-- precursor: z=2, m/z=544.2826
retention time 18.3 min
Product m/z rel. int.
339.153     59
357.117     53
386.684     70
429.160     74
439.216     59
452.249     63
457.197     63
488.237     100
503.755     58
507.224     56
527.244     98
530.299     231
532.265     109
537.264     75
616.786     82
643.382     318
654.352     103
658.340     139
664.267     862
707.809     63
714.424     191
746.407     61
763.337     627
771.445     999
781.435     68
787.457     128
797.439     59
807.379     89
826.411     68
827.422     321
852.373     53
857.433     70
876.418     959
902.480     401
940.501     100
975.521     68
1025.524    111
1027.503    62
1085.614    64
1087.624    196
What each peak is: 530.299: y(5); 643.382: y(6) +I; 714.424: y(7) +A; 771.445: y(8) +G; 902.480: y(9) +M; 357.117: b(4)-NH3
Peptide: ANMGAINAGLR
Assignment confidence: firm, 99%
Elemental formula: C44H78N16O14S
Calculated mass: 1086.5604 Da
Precursor error: -9.0 ppm
Explained intensity: 30%
Cleavages seen: 5 of 10
Protein: Uncharacterized protein (PDIGIT_LOCUS12941, A0A9W4URG4)
Location: 147-157
Neutral mass: 1086.551 Da
Residues the ladder does not order: A1-N2, N7-R11

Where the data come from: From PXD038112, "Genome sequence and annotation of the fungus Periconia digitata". The sample was sourced from Periconia digitata. Conditions of this sample: strain: Y3 (CNCM I-4278); material: mycelium. The digesting enzyme was trypsin. Source instrument: timsTOF Pro.